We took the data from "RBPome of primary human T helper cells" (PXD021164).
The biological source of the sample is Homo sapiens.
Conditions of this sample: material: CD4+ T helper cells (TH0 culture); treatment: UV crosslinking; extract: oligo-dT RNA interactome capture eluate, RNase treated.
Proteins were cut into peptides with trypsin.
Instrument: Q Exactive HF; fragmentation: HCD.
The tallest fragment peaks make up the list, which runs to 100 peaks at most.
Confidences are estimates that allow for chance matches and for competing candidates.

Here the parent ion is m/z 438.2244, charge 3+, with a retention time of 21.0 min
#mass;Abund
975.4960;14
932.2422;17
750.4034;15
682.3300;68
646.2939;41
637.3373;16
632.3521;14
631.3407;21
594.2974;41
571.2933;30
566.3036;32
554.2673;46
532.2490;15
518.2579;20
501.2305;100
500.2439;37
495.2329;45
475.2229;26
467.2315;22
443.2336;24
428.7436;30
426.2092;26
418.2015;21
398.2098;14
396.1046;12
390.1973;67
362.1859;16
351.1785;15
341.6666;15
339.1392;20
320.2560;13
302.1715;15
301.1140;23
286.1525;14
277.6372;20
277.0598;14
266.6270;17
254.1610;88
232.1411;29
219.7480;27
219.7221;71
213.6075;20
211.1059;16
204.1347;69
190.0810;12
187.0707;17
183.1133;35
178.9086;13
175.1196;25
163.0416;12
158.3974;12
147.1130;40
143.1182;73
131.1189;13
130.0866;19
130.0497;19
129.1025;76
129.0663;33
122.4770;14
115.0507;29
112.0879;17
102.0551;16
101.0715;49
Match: [Carbamidomethyl]-RPDQQLQGEGK
Probability correct: 60%
Other possibilities: RPD[Carbamidomethyl]QQLQGEGK - 30%
The doubt is over which residue is modified.
Organism: Homo sapiens
Measured neutral mass: 1311.651 Da
Peak identities (first sequence): {"101.0715": "Q immonium", "102.0551": "E immonium", "112.0879": "R-NH3 immonium", "129.1025": "y1-H2O", "130.0866": "y1-NH3", "147.1130": "y1", "204.1347": "y2", "213.6075": "b3²⁺", "277.6372": "b4²⁺", "341.6666": "b5²⁺", "390.1973": "y4", "398.2098": "b6²⁺", "426.2092": "b3", "500.2439": "y5-H2O", "501.2305": "y5-NH3", "518.2579": "y5", "554.2673": "b4", "631.3407": "y6", "682.3300": "b5"}